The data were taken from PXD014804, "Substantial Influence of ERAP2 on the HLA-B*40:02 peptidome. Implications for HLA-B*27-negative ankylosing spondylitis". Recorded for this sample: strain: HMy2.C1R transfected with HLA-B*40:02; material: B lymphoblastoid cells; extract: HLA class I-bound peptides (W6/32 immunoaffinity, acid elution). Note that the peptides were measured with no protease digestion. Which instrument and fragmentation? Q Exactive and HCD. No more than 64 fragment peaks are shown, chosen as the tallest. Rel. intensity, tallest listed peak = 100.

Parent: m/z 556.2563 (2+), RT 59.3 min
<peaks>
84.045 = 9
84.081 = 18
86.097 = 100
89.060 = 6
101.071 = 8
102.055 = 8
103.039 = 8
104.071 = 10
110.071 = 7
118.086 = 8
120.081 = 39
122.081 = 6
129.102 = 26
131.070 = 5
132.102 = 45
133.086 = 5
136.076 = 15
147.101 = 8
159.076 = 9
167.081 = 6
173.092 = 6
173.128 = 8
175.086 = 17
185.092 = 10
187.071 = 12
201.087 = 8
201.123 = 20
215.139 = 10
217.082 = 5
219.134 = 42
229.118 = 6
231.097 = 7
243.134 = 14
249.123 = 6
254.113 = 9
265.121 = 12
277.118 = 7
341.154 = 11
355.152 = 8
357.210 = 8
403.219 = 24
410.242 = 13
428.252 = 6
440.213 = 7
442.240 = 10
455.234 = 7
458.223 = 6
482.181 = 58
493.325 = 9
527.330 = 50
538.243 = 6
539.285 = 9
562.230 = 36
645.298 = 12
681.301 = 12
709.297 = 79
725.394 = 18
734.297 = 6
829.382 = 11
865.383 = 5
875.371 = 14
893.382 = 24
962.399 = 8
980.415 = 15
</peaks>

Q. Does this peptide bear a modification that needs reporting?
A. Reportable modification: yes; oxidation on M3.

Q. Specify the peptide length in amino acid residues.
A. Residues: 9.

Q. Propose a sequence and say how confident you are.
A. REM(ox)EFPSSL (99%)

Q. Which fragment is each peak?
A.
| m/z | ion |
|---|---|
| 84.045 | immonium E-H2O |
| 86.097 | immonium L/I |
| 102.055 | immonium E |
| 120.081 | immonium F |
| 132.102 | y1 |
| 167.081 | internal-PS-H2O |
| 185.092 | internal-PS |
| 201.123 | y2-H2O |
| 219.134 | y2 |
| 249.123 | internal-EF-CO |
| 277.118 | internal-EF |
| 355.152 | b5^2 |
| 403.219 | y4 |
| 562.230 | b4 |
| 645.298 | b5-CH4SO |
| 681.301 | a5 |
| 709.297 | b5 |
| 829.382 | b7-CH4SO |
| 865.383 | a7 |
| 875.371 | b7-H2O |
| 893.382 | b7 |
| 962.399 | b8-H2O |
| 980.415 | b8 |

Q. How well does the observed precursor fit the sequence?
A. Calculation gives m/z 556.2581, hence an error of -3.2 ppm.

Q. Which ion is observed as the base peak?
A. What appears at m/z 86.097 is immonium L/I, namely the immonium ion of leucine or isoleucine.

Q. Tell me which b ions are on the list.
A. b4, b5, b7 and b8.

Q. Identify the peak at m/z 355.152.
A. m/z 355.152 is due to b5^2, that is, the first 5 residues (REMEF), charge 2+.